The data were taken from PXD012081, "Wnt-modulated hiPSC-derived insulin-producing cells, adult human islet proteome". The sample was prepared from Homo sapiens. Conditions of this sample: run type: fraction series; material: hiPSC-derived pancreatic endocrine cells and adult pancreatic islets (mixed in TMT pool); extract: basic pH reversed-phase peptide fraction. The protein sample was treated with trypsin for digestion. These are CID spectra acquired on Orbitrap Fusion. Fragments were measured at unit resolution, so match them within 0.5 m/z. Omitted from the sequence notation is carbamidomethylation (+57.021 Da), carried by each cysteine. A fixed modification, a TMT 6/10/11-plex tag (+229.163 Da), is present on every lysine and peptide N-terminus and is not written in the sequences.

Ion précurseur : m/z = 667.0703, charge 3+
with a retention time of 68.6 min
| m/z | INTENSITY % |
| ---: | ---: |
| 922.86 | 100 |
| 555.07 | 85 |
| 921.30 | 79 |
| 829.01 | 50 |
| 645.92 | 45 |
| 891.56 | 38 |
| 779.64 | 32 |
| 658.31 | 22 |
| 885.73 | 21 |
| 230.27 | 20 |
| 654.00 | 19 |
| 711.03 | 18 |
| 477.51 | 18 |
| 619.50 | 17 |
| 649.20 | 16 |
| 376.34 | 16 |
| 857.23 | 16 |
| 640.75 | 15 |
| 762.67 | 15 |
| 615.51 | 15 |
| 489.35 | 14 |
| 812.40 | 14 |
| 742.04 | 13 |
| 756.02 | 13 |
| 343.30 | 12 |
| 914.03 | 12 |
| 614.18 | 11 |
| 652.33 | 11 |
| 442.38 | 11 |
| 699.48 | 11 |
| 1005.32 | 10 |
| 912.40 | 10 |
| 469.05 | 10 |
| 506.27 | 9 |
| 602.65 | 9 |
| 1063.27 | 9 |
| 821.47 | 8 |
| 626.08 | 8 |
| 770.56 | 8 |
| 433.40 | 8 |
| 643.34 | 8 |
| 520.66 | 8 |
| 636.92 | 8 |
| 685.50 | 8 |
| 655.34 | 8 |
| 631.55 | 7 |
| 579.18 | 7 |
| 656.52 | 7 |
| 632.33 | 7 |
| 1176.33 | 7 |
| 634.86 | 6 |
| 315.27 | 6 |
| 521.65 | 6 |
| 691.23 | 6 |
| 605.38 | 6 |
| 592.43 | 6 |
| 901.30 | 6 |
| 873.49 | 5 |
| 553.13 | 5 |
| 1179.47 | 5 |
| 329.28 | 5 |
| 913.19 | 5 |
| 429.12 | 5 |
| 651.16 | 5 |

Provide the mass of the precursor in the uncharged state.
Take the m/z, subtract 1.00728, multiply what remains by 3, and you get 1998.189 Da.

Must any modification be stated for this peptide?
No.

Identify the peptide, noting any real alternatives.
IVHKGDECILK [99%]

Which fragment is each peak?
315.27 a(1); 343.30 b(1); 376.34 y(1); 442.38 b(2); 469.05 b(4)^2; 489.35 y(2); 553.13 y(10)^3; 555.07 b(6)^2; 619.50 b(7)^2; 699.48 b(8)^2; 711.03 y(8)^2; 756.02 b(9)^2; 770.56 y(9)-18^2; 779.64 y(9)^2; 812.40 b(10)^2; 829.01 y(10)^2; 873.49 y(5)-18; 891.56 y(5)

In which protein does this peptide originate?
Desmoplakin (DSP, P15924), residues 475 to 485.

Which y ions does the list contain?
y1, y2, y5, y8, y9 and y10.